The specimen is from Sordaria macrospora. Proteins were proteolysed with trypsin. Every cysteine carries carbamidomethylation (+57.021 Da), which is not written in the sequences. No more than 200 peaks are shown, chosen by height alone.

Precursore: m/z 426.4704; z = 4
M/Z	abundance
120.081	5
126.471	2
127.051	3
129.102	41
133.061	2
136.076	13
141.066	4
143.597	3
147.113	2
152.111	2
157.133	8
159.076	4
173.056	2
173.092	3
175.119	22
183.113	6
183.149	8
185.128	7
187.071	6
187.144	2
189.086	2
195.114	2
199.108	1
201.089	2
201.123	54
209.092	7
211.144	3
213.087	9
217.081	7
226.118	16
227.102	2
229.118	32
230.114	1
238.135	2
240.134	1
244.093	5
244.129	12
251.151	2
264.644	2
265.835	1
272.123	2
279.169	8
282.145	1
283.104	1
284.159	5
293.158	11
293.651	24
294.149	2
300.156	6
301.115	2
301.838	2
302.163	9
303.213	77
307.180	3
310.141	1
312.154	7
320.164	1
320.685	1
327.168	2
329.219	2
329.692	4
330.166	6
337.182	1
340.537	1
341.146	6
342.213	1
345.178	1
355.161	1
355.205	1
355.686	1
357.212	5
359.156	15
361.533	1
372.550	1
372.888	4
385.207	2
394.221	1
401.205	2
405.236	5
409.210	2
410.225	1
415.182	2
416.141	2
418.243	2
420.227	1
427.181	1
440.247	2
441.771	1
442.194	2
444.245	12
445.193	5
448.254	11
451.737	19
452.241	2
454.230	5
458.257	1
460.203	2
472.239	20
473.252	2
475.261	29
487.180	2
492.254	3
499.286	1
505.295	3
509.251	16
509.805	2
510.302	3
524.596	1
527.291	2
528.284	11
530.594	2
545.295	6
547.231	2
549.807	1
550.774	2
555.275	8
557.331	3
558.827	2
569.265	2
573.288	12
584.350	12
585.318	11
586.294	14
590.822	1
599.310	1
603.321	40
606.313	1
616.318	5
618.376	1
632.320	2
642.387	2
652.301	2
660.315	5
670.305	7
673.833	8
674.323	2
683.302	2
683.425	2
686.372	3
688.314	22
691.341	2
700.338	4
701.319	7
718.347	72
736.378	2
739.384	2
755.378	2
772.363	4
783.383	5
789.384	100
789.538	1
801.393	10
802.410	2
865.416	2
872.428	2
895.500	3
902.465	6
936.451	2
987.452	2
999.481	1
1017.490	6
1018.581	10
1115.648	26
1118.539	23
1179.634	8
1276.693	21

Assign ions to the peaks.
y2-NH3++ = 143.597, y2++ = 152.111, internal-LA-CO = 157.133, internal-AD-CO = 159.076, internal-GD = 173.056, y1+ = 175.119, internal-LA = 185.128, internal-AD = 187.071, internal-TD-CO = 189.086, a2+ = 201.123, internal-TD = 217.081, b2+ = 229.118, y4++ = 238.135, internal-DQ = 244.093, internal-DK = 244.129, b5-H2O++ = 284.159, y5-H2O++ = 293.158, y5-NH3++ = 293.651, internal-DLA = 300.156, internal-DQG = 301.115, y5++ = 302.163, y2+ = 303.213, internal-DIT-H2O = 312.154, a3+ = 329.219, internal-DIT = 330.166, b3+ = 357.212, internal-DKD = 359.156, b7++ = 401.205, internal-DLAD = 415.182, internal-DQGD = 416.141, y3+ = 418.243, a4+ = 444.245, internal-DITD = 445.193, y8++ = 451.737, y8++ M+1 = 452.241, b4-H2O+ = 454.230, internal-KDIT = 458.257, b4+ = 472.239, y4+ = 475.261, y13+++ = 492.254, y9++ = 509.251, y14+++ = 530.594, b10++ = 550.774, a5+ = 557.331, b5+ = 585.318, y5-NH3+ = 586.294, y5+ = 603.321, y11++ = 616.318, y12++ = 673.833, b6+ = 686.372, y6-H2O+ = 700.338, y6-NH3+ = 701.319, y6+ = 718.347, y7-NH3+ = 772.363, b7-H2O+ = 783.383, y7+ = 789.384, b7+ = 801.393, y8+ = 902.465, y9-H2O+ = 999.481, y9+ = 1017.490, y10+ = 1118.539

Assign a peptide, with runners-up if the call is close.
IDKDITDLADQGDKR
Conf.: 99%
Also possible: none close